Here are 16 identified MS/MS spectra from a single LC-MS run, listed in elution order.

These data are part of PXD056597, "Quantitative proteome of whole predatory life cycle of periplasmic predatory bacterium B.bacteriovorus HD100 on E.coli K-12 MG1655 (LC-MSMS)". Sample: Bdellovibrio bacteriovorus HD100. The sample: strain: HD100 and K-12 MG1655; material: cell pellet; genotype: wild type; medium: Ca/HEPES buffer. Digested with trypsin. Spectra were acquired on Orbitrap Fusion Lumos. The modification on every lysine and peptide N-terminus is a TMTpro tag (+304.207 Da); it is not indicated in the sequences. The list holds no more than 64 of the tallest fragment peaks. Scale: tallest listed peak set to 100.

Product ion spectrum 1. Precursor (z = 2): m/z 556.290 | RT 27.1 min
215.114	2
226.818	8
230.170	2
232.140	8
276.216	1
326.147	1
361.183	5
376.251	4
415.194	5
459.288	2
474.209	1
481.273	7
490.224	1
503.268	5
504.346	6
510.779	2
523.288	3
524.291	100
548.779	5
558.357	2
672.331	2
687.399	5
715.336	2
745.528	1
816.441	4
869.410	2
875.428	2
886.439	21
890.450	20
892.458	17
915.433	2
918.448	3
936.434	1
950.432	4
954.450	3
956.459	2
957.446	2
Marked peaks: 232.140 y2, 361.183 y3, 490.224 y4, 376.251 b1, 523.288 b2, 215.114 y2-17, 672.331 y6-64, 459.288 b2-64, 558.357 b3-64, 687.399 b4-64, 816.441 b5-64, 524.291 parent-64(2+)
Rank 1: AM[Oxidation]VEEGR
Conf.: highly likely
Theoretical neutral mass: 1110.5664 Da
Share of listed intensity explained: 52%

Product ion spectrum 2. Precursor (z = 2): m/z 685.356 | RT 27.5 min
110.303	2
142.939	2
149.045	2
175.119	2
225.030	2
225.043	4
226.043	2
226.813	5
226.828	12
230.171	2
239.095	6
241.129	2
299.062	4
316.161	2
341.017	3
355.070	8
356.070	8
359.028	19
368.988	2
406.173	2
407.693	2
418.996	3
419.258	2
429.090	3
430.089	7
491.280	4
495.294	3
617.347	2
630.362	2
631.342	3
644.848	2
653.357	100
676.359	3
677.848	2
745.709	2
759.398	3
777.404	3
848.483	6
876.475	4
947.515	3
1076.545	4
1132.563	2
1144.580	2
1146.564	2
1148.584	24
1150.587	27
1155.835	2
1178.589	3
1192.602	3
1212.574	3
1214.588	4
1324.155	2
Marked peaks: 175.119 y1, 419.258 b1, 676.359 b3, 777.404 b4, 876.475 b5, 947.515 b6, 406.173 y3-17, 630.362 y6-64, 759.398 b4-18, 848.483 a5, 653.357 parent-64(2+)
Rank 1: NQETVATM[Oxidation]R
Conf.: highly likely
Theoretical neutral mass: 1368.6992 Da
Share of listed intensity explained: 40%

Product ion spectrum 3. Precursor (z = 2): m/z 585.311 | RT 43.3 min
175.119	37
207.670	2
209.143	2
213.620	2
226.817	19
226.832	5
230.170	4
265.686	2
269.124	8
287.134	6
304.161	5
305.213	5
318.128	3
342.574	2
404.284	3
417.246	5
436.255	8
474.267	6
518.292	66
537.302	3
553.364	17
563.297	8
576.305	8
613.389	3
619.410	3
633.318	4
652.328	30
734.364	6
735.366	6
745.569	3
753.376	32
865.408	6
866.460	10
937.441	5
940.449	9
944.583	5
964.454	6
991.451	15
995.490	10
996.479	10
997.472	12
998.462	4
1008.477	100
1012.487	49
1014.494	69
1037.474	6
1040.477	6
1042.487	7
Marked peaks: 175.119 y1, 304.161 y2, 417.246 y3, 518.292 y4, 633.318 y5, 734.364 y6, 436.255 b1, 537.302 b2, 652.328 b3, 753.376 b4, 866.460 b5, 287.134 y2-17, 735.366 b4-18, 576.305 parent-18(2+), 318.128 internal-TDT, 305.213 tag ion
Rank 1: MTDTIER
Conf.: almost certain
Theoretical neutral mass: 1168.6083 Da
Share of listed intensity explained: 36%

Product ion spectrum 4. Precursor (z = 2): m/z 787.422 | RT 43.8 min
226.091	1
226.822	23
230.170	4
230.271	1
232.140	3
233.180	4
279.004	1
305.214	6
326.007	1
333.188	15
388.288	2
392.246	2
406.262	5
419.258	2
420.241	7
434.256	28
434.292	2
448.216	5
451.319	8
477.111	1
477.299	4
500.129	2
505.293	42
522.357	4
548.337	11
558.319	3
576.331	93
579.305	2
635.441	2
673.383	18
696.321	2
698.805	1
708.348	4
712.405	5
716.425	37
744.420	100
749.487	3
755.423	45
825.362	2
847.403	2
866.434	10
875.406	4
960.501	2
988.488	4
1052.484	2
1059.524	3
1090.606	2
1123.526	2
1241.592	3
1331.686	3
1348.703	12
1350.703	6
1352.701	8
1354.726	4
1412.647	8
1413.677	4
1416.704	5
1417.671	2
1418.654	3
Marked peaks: 451.319 y1, 522.357 y2, 635.441 y3, 749.487 y4, 420.241 b1, 696.321 b3, 825.362 b4, 1052.484 b6, 1123.526 b7, 434.292 y1-17, 1090.606 y7-64, 875.406 b5-64, 988.488 b6-64, 1059.524 b7-64, 392.246 a1, 755.423 parent-64(2+), 305.214 tag ion
Rank 1: DM[Oxidation]EENLAK
Conf.: highly likely
Theoretical neutral mass: 1572.8315 Da
Share of listed intensity explained: 17%

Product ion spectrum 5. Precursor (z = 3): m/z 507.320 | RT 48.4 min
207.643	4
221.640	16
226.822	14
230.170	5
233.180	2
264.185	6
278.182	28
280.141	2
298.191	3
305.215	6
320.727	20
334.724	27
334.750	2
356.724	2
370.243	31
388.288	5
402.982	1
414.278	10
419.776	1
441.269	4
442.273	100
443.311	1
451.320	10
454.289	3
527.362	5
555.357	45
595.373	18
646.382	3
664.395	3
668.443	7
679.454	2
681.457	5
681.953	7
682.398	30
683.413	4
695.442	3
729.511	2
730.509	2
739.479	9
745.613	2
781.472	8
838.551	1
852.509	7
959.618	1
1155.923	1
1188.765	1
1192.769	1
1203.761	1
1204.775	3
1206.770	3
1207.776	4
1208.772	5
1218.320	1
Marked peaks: 451.320 y1, 595.373 y3, 298.191 y3(2+), 682.398 y4, 781.472 y5, 852.509 y6, 442.273 b1, 221.640 b1(2+), 555.357 b2, 278.182 b2(2+), 668.443 b3, 334.724 b3(2+), 739.479 b4, 370.243 b4(2+), 838.551 b5, 419.776 b5(2+), 664.395 y4-18, 454.289 b6-18(2+), 414.278 a1, 527.362 a2, 305.215 tag ion
Rank 1: HIIAVSSGK
Conf.: almost certain
Theoretical neutral mass: 1518.9379 Da
Share of listed intensity explained: 76%

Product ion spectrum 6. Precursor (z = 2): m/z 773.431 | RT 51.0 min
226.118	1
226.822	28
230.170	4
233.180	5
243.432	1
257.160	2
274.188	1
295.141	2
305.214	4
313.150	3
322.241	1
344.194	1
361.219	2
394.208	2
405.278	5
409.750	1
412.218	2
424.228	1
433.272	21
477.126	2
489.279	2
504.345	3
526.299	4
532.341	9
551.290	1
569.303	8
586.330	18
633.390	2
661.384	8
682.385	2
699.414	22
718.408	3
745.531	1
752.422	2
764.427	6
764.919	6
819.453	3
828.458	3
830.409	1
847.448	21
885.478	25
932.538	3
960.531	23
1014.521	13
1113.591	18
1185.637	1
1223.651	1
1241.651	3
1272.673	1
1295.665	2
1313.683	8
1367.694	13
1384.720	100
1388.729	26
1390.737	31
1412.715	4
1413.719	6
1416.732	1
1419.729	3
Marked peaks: 274.188 y2, 361.219 y3, 489.279 y5, 586.330 y6, 699.414 y7, 828.458 y8, 885.478 y9, 1014.521 y10, 1113.591 y11, 433.272 b1, 532.341 b2, 661.384 b3, 718.408 b4, 847.448 b5, 960.531 b6, 1185.637 b9, 1272.673 b10, 257.160 y2-17, 344.194 y3-17, 569.303 y6-17, 682.385 y7-17, 405.278 a1, 504.345 a2, 633.390 a3, 819.453 a5, 932.538 a6, 764.427 parent-18(2+), 764.919 parent-17(2+), 226.118 internal-PGA, 313.150 internal-PGAS, 412.218 internal-PGASV, 305.214 tag ion
Rank 1: QVEGELPGASVR
Conf.: almost certain
Theoretical neutral mass: 1544.8483 Da
Share of listed intensity explained: 49%

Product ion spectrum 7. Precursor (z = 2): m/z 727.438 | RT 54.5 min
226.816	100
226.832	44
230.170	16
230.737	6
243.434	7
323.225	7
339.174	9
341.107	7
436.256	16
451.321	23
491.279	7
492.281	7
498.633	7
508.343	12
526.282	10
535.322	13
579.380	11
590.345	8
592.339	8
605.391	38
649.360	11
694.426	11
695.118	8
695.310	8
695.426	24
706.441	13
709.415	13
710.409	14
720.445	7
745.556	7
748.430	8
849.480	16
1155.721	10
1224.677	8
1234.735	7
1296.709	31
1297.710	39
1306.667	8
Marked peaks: 451.321 y1, 508.343 y2, 605.391 y3, 706.441 y4, 436.256 b1, 535.322 b2, 592.339 b3, 649.360 b4, 748.430 b5, 849.480 b6
Rank 1: MVGGVTPGK
Conf.: almost certain
Theoretical neutral mass: 1452.8620 Da
Share of listed intensity explained: 26%

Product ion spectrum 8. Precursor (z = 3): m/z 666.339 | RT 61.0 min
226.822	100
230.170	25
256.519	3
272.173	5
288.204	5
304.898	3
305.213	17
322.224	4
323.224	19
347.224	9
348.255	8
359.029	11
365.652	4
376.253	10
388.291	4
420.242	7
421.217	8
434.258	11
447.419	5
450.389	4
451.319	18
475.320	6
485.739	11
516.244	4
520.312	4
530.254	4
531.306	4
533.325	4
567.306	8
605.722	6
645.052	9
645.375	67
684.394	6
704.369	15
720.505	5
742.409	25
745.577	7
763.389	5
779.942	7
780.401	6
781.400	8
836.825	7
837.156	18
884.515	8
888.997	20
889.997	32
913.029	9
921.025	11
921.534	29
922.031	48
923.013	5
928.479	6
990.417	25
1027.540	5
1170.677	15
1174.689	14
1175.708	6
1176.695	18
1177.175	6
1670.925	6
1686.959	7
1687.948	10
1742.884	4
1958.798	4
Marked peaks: 288.204 y2, 742.409 y6, 928.479 y8, 1027.540 y9, 420.242 b1, 567.306 b2, 704.369 b3, 421.217 b4(2+), 485.739 b5(2+), 305.213 tag ion
Rank 1: DFHHEVADPLDEIR
Conf.: highly likely
Theoretical neutral mass: 1995.9975 Da
Share of listed intensity explained: 13%

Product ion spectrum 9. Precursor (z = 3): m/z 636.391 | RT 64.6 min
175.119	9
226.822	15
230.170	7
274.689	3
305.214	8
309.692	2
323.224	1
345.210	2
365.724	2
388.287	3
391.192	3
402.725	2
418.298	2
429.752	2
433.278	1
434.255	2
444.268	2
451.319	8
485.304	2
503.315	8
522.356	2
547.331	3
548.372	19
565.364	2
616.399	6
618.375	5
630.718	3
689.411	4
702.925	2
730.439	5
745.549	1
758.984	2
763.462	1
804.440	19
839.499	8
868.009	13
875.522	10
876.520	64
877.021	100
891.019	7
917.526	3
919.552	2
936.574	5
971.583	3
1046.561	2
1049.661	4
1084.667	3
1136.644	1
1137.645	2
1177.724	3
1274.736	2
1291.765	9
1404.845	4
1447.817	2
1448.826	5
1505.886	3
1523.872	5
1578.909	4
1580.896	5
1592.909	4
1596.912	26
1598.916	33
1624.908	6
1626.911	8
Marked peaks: 175.119 y1, 391.192 y3, 936.574 y5, 1049.661 y6, 1177.724 y7, 1291.765 y8, 1404.845 y9, 702.925 y9(2+), 1505.886 y10, 503.315 b2, 616.399 b3, 730.439 b4, 971.583 b6, 1084.667 b7, 758.984 b8(2+), 919.552 y5-17, 1274.736 y8-17, 485.304 b2-18, 630.718 parent-17(3+), 305.214 tag ion
Rank 1: PTINQLIKSER
Conf.: almost certain
Theoretical neutral mass: 1906.1497 Da
Share of listed intensity explained: 17%

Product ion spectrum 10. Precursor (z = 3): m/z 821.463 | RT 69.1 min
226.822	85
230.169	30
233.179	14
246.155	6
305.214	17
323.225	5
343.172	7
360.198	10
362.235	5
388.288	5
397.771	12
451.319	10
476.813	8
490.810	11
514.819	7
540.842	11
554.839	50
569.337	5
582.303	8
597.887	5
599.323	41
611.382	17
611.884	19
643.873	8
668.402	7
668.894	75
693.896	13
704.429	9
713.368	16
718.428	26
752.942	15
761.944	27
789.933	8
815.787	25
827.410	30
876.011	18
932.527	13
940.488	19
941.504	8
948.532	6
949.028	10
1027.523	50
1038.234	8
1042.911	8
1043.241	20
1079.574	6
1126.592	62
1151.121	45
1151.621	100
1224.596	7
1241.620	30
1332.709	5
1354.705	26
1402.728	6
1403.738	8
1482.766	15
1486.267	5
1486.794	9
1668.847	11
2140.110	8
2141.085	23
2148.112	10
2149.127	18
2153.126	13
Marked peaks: 246.155 y2, 360.198 y3, 599.323 y6, 713.368 y7, 827.410 y8, 940.488 y9, 1027.523 y10, 1126.592 y11, 1241.620 y12, 1354.705 y13, 1482.766 y14, 1668.847 y15, 362.235 b1, 397.771 b2(2+), 490.810 b3(2+), 554.839 b4(2+), 611.382 b5(2+), 668.894 b6(2+), 718.428 b7(2+), 761.944 b8(2+), 932.527 b11(2+), 343.172 y3-17, 582.303 y6-17, 1224.596 y12-17, 752.942 b8-18(2+), 815.787 parent-17(3+), 305.214 tag ion, 611.884 b5(2+) isotope
Rank 1: GKWQLDVSINNPAANAR
Conf.: almost certain
Theoretical neutral mass: 2461.3687 Da
Share of listed intensity explained: 53%

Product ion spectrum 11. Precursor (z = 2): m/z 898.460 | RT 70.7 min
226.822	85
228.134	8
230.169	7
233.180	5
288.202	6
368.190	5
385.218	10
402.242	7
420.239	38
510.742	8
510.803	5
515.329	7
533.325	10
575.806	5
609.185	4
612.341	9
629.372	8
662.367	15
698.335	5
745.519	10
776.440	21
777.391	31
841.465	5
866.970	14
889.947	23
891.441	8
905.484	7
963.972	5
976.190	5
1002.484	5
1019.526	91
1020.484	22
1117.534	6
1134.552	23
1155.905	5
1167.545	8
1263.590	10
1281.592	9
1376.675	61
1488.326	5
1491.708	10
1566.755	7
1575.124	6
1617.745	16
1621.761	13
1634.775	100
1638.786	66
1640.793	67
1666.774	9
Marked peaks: 288.202 y2, 402.242 y3, 515.329 y4, 629.372 y5, 776.440 y6, 905.484 y7, 1019.526 y8, 1134.552 y9, 1263.590 y10, 1376.675 y11, 420.239 b1, 533.325 b2, 662.367 b3, 777.391 b4, 891.441 b5, 1020.484 b6, 1167.545 b7, 1281.592 b8, 385.218 y3-17, 612.341 y5-17, 1117.534 y9-17, 1491.708 b10-17, 889.947 parent-17(2+), 228.134 internal-NL
Rank 1: DIEDNEFNLNIR
Conf.: almost certain
Theoretical neutral mass: 1794.9073 Da
Share of listed intensity explained: 49%

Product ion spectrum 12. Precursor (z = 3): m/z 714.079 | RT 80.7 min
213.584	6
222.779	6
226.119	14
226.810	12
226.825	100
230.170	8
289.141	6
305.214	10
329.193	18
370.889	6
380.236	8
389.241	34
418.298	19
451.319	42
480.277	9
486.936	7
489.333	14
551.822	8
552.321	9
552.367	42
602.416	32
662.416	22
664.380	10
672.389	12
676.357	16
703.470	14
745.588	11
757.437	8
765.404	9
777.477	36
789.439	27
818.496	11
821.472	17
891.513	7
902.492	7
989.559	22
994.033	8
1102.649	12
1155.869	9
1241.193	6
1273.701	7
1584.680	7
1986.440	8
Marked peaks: 451.319 y1, 552.367 y2, 777.477 y4, 389.241 y4(2+), 891.513 y5, 418.298 b1, 489.333 b2, 602.416 b3, 703.470 b4, 818.496 b5, 989.559 b7, 1102.649 b8, 662.416 y3-18, 380.236 y4-18(2+), 226.119 internal-PQ, 305.214 tag ion
Rank 1: LALTDGNLFNPQTK
Conf.: almost certain
Theoretical neutral mass: 2139.2185 Da
Share of listed intensity explained: 49%

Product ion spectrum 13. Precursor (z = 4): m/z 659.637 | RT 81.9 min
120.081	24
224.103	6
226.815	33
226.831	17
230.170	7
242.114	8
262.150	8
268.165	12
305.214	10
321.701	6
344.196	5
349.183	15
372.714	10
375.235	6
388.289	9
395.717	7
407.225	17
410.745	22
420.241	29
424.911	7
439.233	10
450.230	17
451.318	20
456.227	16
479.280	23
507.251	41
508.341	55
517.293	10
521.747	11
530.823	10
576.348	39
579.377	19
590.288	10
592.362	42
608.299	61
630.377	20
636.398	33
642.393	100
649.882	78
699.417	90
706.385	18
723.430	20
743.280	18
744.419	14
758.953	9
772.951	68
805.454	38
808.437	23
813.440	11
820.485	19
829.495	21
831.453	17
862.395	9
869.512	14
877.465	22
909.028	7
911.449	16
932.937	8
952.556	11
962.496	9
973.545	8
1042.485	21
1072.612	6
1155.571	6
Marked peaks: 451.318 y1, 508.341 y2, 579.377 y3, 636.398 y4, 723.430 y5, 820.485 y6, 410.745 y6(2+), 576.348 b5(2+), 649.882 b6(2+), 699.417 b7(2+), 772.951 b8(2+), 829.495 b9(2+), 224.103 internal-GPS-18, 242.114 internal-GPS, 120.081 Imm-F, 305.214 tag ion
Rank 1: IDKGEFVFLTGPSGAGK
Conf.: almost certain
Theoretical neutral mass: 2634.5203 Da
Share of listed intensity explained: 39%
Likely co-fragmented peptide: DPLNSMM[Oxidation]NIPAVLSR/3 at m/z 660.02, with 262.150 y2, 375.235 y3, 517.293 b2, 630.377 b3, 642.393 y6, 744.419 b4, 831.453 b5, 962.496 b6

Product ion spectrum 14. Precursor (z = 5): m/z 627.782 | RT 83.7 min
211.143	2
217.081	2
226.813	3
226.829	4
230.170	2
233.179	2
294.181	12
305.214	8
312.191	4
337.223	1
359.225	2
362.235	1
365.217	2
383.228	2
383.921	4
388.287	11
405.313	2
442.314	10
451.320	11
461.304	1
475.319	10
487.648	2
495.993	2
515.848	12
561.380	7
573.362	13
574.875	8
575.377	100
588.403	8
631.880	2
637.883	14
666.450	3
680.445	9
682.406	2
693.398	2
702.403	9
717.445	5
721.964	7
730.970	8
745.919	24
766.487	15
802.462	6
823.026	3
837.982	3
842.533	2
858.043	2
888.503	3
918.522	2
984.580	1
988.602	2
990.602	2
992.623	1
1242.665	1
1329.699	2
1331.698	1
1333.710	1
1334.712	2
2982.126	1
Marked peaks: 451.320 y1, 442.314 y2(2+), 515.848 y3(2+), 573.362 y4(2+), 637.883 y5(2+), 702.403 y6(2+), 745.919 y7(2+), 802.462 y8(2+), 837.982 y9(2+), 888.503 y10(2+), 362.235 b1, 475.319 b2, 588.403 b3, 717.445 b4, 575.377 b5(2+), 680.445 b7(2+), 730.970 b8(2+), 766.487 b9(2+), 823.026 b10(2+), 693.398 y6-18(2+), 721.964 b8-18(2+), 211.143 internal-PL, 217.081 internal-SE, 294.181 internal-PLT-18, 312.191 internal-PLT, 383.228 internal-PLTA, 305.214 tag ion
Rank 1: GLLEKPLTALSEEDFKK
Conf.: almost certain
Theoretical neutral mass: 3133.8745 Da
Share of listed intensity explained: 79%

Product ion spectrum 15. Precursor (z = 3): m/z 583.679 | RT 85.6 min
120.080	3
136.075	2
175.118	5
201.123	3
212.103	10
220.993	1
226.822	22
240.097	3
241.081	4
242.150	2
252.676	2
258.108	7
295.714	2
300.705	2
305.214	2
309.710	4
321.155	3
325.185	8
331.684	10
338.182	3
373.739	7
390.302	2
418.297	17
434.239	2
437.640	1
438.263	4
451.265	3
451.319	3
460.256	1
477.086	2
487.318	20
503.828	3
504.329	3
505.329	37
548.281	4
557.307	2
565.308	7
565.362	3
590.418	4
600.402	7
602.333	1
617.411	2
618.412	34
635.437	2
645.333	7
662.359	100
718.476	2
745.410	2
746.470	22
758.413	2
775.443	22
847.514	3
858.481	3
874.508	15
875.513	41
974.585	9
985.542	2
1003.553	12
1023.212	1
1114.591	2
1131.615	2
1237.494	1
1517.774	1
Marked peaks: 175.118 y1, 338.182 y2, 451.265 y3, 565.308 y4, 662.359 y5, 331.684 y5(2+), 775.443 y6, 874.508 y7, 1003.553 y8, 1131.615 y9, 418.297 b1, 505.329 b2, 618.412 b3, 746.470 b4, 875.513 b5, 974.585 b6, 321.155 y2-17, 434.239 y3-17, 548.281 y4-17, 645.333 y5-17, 758.413 y6-17, 985.542 y8-18, 1114.591 y9-17, 557.307 y9-18(2+), 487.318 b2-18, 600.402 b3-18, 858.481 b5-17, 390.302 a1, 590.418 a3, 718.476 a4, 847.514 a5, 201.123 internal-SI, 212.103 internal-PN, 240.097 internal-QE-18, 242.150 internal-IQ, 258.108 internal-QE, 325.185 internal-IPN, 136.075 Imm-Y, 305.214 tag ion
Rank 1: ISIQEVIPNIYR
Conf.: almost certain
Theoretical neutral mass: 1748.0157 Da
Share of listed intensity explained: 85%

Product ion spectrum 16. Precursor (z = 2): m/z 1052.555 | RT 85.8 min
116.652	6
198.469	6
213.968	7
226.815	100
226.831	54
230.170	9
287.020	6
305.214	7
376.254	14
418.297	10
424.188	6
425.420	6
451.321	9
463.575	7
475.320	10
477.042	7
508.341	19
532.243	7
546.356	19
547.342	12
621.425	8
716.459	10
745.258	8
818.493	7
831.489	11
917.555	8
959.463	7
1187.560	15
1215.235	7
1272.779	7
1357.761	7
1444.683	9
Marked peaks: 959.463 y9, 1187.560 y11, 1444.683 y14, 418.297 b1, 547.342 b2, 818.493 b5, 917.555 b6, 305.214 tag ion
Rank 1: LEIGTVPMFYATASGSR
Conf.: highly likely
Theoretical neutral mass: 2103.0995 Da
Share of listed intensity explained: 18%